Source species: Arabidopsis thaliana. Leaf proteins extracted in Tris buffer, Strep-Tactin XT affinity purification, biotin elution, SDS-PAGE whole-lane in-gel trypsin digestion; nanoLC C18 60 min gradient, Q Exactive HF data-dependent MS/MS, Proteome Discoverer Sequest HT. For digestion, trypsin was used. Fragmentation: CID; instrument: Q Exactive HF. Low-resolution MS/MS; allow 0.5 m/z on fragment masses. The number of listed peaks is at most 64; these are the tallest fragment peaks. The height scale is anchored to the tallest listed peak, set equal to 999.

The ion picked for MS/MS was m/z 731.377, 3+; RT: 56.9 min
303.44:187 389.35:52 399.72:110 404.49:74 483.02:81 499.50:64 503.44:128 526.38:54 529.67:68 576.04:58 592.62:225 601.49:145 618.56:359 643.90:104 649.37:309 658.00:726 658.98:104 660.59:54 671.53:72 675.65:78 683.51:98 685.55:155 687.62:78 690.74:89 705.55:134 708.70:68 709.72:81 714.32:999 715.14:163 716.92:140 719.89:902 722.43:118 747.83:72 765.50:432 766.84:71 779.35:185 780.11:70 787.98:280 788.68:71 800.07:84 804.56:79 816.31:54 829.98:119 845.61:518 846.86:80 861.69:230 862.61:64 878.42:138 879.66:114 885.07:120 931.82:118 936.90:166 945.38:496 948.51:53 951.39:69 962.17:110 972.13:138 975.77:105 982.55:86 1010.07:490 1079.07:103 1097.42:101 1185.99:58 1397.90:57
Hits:
- QM(+15.99)HIVYLANDILFDSLQR (confidence 0.98)
Modifications: oxidation on M2
Molecular formula: C98H154N26O29S
Theoretical neutral mass: 2191.1096 Da
Intensity explained: 45%
Cleavages seen: 6 of 17
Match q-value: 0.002
From protein: SUPPRESSOR-OF-WHITE-APRICOT/SURP RNA-binding domain containing protein 1 (SWAP1, O49570)
Species: Arabidopsis thaliana
Measured neutral mass: 2191.109 Da
Peak labels: 303.44 y2 | 503.44 y4 | 618.56 y5 | 765.50 y6 | 878.42 y7 | 526.38 b4 | 658.00 b11^2+ | 714.32 b12^2+ | 787.98 b13^2+ | 845.61 b14^2+ | 945.38 b16^2+ | 592.62 b10-18^2+ | 705.55 b12-18^2+ | 601.49 b10^2+ or y5-17 | 779.35 b13-18^2+ or b13-17^2+